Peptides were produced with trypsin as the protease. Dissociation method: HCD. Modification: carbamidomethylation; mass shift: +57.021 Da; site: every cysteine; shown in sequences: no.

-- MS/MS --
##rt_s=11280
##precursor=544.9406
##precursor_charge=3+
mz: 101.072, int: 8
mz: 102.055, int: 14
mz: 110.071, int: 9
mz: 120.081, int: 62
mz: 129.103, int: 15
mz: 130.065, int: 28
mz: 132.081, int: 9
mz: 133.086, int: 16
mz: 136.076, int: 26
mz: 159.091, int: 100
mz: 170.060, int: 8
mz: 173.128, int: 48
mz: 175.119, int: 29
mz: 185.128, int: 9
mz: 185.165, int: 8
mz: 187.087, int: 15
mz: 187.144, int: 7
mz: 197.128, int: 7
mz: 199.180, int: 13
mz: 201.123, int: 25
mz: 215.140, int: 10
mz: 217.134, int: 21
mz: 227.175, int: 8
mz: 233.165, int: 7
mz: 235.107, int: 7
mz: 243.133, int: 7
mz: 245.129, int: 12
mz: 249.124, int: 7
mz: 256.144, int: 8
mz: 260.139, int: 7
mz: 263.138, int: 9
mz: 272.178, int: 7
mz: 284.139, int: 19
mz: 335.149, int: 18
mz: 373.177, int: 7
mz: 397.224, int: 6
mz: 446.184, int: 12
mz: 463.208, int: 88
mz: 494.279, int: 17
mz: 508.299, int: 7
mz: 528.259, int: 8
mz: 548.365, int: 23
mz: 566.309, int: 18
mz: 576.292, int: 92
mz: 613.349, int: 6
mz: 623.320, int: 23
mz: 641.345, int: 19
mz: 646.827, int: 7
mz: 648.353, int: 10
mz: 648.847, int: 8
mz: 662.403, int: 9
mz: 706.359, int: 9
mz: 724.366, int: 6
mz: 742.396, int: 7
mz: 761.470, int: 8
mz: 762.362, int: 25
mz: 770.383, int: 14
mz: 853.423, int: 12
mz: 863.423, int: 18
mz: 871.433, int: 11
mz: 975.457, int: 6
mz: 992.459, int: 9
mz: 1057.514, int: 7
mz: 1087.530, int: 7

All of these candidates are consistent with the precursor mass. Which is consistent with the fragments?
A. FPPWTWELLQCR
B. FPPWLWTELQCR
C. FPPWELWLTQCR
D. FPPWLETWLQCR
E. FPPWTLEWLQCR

Candidate D: FPPWLETWLQCR. Match counts for b and y ions: 7 for A, 9 for B, 7 for C, 13 for D and 10 for E.

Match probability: 0.99
Identified fragments: 101.072 is imm(Q); 102.055 is imm(E); 120.081 is imm(F); 159.091 is imm(W); 175.119 is y1; 215.140 is internal LE-28; 217.134 is a2; 243.133 is internal LE; 245.129 is b2; 256.144 is internal PW-28; 284.139 is internal PW; 335.149 is y2; 373.177 is y5-17^2+; 397.224 is internal PWL; 446.184 is y3-17; 463.208 is y3; 494.279 is internal PPWL; 528.259 is b4; 576.292 is y4; 613.349 is a5; 623.320 is internal PPWLE; 641.345 is b5; 724.366 is internal PPWLET; 742.396 is a6; 762.362 is y5; 770.383 is b6; 853.423 is b7-18; 863.423 is y6; 871.433 is b7; 992.459 is y7; 1057.514 is b8; 1087.530 is y8-18